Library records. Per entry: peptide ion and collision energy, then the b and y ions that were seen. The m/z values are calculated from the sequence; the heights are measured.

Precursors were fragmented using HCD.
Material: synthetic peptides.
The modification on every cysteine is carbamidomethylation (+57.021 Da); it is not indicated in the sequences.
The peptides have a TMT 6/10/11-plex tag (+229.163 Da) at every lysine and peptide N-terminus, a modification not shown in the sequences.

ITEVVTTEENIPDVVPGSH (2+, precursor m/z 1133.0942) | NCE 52
156.08;90 y1
243.11;22 y2
300.13;14 y3
343.25;36 b1
397.18;13 y4
444.30;27 b2
573.34;100 b3
672.41;53 b4
771.48;15 b5
872.53;4 b6

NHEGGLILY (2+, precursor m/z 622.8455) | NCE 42
182.08;6 y1
295.17;4 y2
334.17;33 b4++
344.21;13 b1
362.68;100 b5++
419.22;7 b6++
481.27;26 b2
610.31;12 b3
667.34;8 b4
724.36;57 b5
837.44;22 b6
950.53;2 b7

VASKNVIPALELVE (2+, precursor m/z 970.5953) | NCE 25
247.13;2 y2
329.24;2 b1
360.21;1 y3
489.26;1 y4
585.88;27 b7++
634.41;2 b8++
669.93;8 b9++
726.47;15 b10++
770.43;23 y7
790.99;52 b11++
844.57;1 b4
847.53;96 b12++
897.07;100 b13++
958.61;1 b5
1057.68;5 b6
1170.76;26 b7
1338.85;1 b9

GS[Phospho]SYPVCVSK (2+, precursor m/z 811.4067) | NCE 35
287.19;48 b1
376.28;63 y1
454.19;18 b2
459.77;4 y6++
463.31;90 y2
541.22;5 b3
562.38;33 y3
704.29;18 b4
722.41;57 y4
821.48;15 y5
918.53;100 y6
1081.59;11 y7
1168.62;11 y8

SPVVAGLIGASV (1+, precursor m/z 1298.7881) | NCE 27
317.20;13 b1
446.26;2 y5
513.32;18 b3
559.34;1 y6
612.39;44 b4
616.37;1 y7
683.43;46 b5
687.40;3 y8
740.45;21 b6
786.47;2 y9
853.53;71 b7
966.62;100 b8
982.59;17 y11
1023.64;27 b9
1094.68;50 b10
1181.71;26 b11